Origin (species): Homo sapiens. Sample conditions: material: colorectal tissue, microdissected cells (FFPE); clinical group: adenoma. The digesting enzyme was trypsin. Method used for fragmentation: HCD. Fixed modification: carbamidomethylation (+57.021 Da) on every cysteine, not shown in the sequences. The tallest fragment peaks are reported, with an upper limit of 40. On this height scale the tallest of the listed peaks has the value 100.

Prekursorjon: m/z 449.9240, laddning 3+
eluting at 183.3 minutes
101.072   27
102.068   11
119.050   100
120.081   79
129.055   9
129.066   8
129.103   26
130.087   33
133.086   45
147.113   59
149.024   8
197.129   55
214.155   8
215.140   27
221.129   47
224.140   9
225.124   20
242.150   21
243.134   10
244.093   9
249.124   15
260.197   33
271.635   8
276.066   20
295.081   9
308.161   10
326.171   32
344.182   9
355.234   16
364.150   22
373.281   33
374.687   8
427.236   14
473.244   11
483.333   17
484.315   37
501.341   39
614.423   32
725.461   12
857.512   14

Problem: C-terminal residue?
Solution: Lysine [K].

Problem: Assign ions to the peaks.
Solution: [(147.11, "y1 +K"), (260.20, "y2 +L"), (373.28, "y3 +L"), (501.34, "y4 +Q"), (614.42, "y5 +L"), (857.51, "y7 +DQ"), (243.13, "b2 +EL"), (344.18, "b3 +T"), (129.10, "y1-H2O"), (130.09, "y1-NH3"), (483.33, "y4-H2O"), (484.32, "y4-NH3"), (725.46, "y6-NH3"), (225.12, "b2-H2O"), (326.17, "b3-H2O"), (473.24, "b4-H2O"), (215.14, "a2"), (214.16, "QL-CO internal"), (221.13, "TF-CO internal"), (242.15, "QL internal"), (244.09, "DQ internal"), (249.12, "TF internal"), (355.23, "LQL internal"), (364.15, "TFD internal"), (101.07, "imm. Q"), (120.08, "imm. F")]

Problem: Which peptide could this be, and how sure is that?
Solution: ELTFDQLQLLK (99%)

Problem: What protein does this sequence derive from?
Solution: Glycerophosphocholine phosphodiesterase GPCPD1 (GPCPD1, Q9NPB8), residues 399 to 409.

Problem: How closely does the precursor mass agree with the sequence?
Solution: Theoretical m/z 449.9221; mass error +4.2 ppm.

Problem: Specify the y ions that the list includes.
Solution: y1, y2, y3, y4, y5 and y7.

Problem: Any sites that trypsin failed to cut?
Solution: Missed sites: 0.